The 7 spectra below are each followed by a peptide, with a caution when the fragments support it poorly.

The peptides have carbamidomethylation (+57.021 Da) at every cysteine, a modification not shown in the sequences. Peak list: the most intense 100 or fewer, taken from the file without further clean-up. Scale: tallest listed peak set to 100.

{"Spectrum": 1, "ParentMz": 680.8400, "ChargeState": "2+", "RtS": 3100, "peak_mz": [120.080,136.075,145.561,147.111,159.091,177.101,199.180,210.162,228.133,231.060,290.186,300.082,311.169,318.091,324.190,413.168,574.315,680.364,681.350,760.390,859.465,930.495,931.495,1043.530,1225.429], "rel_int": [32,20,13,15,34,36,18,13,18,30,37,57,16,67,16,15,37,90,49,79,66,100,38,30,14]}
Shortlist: none found
Precursor neutral mass: 1359.665 Da

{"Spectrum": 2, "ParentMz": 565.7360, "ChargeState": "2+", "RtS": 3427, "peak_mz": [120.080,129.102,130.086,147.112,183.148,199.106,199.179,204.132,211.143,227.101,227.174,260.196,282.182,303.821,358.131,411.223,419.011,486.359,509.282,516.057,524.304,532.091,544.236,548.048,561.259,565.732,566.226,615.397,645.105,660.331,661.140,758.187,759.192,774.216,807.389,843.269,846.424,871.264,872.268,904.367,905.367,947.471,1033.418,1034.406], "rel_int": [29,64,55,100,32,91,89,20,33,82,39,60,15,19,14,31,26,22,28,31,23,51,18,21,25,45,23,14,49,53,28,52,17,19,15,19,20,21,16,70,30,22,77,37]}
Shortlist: no reliable match
Precursor neutral mass: 1129.457 Da

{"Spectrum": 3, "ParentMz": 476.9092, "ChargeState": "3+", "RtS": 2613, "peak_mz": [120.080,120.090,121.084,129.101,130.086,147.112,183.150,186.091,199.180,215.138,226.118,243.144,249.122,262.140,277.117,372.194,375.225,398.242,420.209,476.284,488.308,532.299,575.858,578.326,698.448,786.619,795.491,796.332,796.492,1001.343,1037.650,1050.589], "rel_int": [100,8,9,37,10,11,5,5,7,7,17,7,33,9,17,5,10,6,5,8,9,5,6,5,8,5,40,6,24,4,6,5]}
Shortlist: no confident match
Precursor neutral mass: 1427.706 Da

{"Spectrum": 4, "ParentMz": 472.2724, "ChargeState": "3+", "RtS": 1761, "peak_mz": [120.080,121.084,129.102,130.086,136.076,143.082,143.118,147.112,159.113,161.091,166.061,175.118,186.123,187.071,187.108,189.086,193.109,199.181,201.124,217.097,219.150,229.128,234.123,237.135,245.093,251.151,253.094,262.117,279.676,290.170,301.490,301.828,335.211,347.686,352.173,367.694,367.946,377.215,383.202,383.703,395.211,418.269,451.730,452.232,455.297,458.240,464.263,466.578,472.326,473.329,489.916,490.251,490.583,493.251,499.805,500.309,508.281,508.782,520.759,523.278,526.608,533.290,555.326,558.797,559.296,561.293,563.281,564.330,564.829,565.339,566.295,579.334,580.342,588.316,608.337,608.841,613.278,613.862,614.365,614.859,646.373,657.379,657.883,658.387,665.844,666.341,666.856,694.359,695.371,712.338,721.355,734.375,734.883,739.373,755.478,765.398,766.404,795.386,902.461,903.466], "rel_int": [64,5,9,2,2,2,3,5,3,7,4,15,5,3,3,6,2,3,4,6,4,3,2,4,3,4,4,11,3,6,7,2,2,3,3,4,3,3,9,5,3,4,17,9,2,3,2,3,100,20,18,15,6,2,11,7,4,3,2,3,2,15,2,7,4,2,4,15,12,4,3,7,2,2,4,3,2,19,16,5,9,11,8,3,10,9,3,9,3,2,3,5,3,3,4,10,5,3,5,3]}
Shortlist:
  TSVESRPSVAILR - 90%
Elemental formula: C60H107N19O20
Precursor error: +1.0 ppm
Precursor neutral mass: 1413.795 Da
Identified fragments:
mz,ion
175.12,y(1)
755.48,y(7)
499.81,y(9)^2+
564.33,y(10)^2+
613.86,y(11)^2+
657.38,y(12)^2+
189.09,b(2)
455.30,y(4)-17
555.33,y(10)-18^2+
739.37,b(7)-18
161.09,a(2)
500.31,y(9)^2+ 13C
564.83,y(10)^2+ 13C
614.37,y(11)^2+ 13C
657.88,y(12)^2+ 13C
658.39,y(12)^2+ 13C2

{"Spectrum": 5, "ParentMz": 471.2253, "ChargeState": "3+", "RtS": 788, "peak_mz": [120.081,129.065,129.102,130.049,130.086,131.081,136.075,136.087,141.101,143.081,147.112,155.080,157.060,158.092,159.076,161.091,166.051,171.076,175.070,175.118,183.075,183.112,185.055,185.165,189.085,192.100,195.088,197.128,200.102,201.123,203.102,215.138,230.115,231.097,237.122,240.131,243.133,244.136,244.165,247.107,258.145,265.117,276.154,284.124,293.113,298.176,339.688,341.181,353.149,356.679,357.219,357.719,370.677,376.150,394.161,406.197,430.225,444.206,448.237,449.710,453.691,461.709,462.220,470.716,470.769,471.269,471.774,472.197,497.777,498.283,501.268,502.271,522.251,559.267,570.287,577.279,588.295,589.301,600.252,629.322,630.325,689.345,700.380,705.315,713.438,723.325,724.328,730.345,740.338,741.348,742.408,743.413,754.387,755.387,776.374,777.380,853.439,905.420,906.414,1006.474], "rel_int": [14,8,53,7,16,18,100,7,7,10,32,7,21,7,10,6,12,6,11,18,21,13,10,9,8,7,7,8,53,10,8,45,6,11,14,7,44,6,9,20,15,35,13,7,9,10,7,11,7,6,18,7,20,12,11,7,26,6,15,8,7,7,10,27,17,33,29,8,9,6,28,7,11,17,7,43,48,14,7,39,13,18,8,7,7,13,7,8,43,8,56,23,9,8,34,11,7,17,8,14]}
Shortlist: unassigned
Precursor neutral mass: 1410.654 Da

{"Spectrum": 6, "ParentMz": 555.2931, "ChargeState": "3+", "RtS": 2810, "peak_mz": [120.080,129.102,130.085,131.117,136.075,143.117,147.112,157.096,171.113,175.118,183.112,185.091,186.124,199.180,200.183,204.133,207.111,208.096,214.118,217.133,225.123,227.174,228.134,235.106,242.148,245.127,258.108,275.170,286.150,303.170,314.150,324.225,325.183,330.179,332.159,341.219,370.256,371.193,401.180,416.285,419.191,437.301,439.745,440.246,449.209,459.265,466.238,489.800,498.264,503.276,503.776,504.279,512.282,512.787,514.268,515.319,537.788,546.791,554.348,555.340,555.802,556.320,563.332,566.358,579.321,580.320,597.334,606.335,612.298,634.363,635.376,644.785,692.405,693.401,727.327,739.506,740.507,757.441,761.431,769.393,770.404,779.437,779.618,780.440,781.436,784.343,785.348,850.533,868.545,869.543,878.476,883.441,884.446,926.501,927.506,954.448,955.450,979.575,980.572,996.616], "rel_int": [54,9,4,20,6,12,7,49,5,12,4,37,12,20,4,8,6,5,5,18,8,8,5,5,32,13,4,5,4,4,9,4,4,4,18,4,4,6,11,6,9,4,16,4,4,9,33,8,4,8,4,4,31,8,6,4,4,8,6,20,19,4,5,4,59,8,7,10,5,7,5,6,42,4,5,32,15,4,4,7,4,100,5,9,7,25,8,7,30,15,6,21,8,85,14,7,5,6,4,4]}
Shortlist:
  NVNIGVLGLGDSSYQK - 98%
Elemental formula: C72H118N20O25
Precursor error: -0.1 ppm
Precursor neutral mass: 1662.857 Da
Identified fragments:
mz,ion
147.11,y(1)
275.17,y(2)
612.30,y(5)
727.33,y(6)
784.34,y(7)
954.45,y(9)
214.12,b(2)
498.26,b(5)
597.33,b(6)
129.10,y(1)-18
130.09,y(1)-17
579.32,b(6)-18
692.41,b(7)-18
186.12,a(2)
136.08,immonium Y
580.32,b(6)-18 13C
785.35,y(7) 13C
955.45,y(9) 13C

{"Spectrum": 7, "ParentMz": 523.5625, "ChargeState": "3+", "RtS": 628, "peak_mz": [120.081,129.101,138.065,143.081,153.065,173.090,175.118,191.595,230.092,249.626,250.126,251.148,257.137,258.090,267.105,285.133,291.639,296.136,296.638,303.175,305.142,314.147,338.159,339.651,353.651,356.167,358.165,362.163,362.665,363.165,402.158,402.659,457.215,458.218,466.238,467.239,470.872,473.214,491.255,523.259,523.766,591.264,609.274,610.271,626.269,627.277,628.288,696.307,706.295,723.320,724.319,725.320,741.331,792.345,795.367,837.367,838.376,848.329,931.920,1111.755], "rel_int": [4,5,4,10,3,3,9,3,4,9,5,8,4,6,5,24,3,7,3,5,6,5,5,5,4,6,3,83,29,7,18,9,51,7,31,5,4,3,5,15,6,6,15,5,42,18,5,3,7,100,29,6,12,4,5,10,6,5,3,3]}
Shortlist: none found
Precursor neutral mass: 1567.666 Da

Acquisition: The biological material was derived from Caenorhabditis elegans. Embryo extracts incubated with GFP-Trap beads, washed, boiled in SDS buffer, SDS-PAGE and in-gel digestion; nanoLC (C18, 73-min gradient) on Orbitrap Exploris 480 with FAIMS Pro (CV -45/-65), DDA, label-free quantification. Sample conditions: material: embryos; treatment: heat stress (26 °C); extract: GFP-Trap immunoprecipitation. Protein cleavage by trypsin. The instrument in this experiment was Orbitrap Exploris 480; ions were fragmented by HCD.